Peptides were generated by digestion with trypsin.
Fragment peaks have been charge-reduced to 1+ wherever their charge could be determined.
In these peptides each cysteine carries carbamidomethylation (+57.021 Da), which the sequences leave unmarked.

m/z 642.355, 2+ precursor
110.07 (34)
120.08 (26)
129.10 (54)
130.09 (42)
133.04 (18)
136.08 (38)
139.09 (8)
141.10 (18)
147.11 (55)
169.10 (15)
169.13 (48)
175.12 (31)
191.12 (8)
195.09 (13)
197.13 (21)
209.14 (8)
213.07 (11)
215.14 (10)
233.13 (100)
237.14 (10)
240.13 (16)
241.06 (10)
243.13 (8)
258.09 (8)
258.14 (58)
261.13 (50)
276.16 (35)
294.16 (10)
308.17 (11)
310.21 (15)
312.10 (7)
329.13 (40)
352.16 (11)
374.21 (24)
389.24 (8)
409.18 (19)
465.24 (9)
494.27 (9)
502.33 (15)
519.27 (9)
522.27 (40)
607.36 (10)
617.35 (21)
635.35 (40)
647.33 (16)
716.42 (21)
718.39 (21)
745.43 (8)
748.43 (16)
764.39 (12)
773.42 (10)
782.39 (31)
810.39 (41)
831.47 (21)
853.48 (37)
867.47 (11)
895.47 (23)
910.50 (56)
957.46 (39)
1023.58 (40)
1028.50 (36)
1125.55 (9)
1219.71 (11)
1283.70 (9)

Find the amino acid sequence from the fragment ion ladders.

The precursor at m/z 642.355, charge 2+, has a neutral mass of 1282.695 Da.

With water plus a proton (19.018) as the starting point, the y ladder from the C-terminus reads:
y1 147.11: +128.09 = K
y2 276.16: +129.05 = E
y3 389.24: +113.08 = L/I
y4 502.33: +113.09 = L/I
y5 617.35: +115.02 = D
y6 716.42: +99.07 = V
y7 853.48: +137.06 = H
y8 910.50: +57.02 = G
y9 1023.58: +113.08 = L/I
Gap from the last y ion to MH+: 260.12 = a mass that would fit L/I + M(+15.99), or P + Y

Take a proton (1.007) as the start and read the b series from the N-terminus:
b2 261.13: +260.12 = a mass that would fit L/I + M(+15.99), or P + Y
b3 374.21: +113.08 = L/I
b ion 782.39: +408.18 = residues not identified by this step
b ion 895.47: +113.08 = L/I
From the end of the b ladder to the whole peptide (MH+, less water): 370.22 = residues not identified by this step

From these steps alone: [260.12]LGHVDLLEK. Mass does not tell L from I, so L stands for either.

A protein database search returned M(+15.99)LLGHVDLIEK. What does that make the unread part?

260.12 = M(+15.99)L (calculated 260.119)
Total: 1282.696 Da calculated, 1282.695 Da from the precursor.

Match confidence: very strong
Matched peaks: y(1) at 147.11 | y(2) at 276.16 | y(3) at 389.24 | y(4) at 502.33 | y(5) at 617.35 | y(6) at 716.42 | y(7) at 853.48 | y(8) at 910.50 | y(9) at 1023.58 | b(2) at 261.13 | b(3) at 374.21 | b(7) at 782.39 | b(8) at 895.47 | y(1)-H2O at 129.10 | y(1)-NH3 at 130.09 | y(2)-H2O at 258.14 | b(2)-CH4SO at 197.13 | b(3)-CH4SO at 310.21 | b(7)-CH4SO at 718.39 | b(8)-CH4SO at 831.47 | a(2) at 233.13 | a(8) at 867.47 | precursor at 1283.70 | int GH at 195.09 | int HV-CO at 209.14 | int IE-CO at 215.14 | int HV at 237.14 | int IE at 243.13 | int GHV at 294.16 | int LGH at 308.17 | int HVD at 352.16 | int GHVD at 409.18 | int HVDL at 465.24 | imm. H at 110.07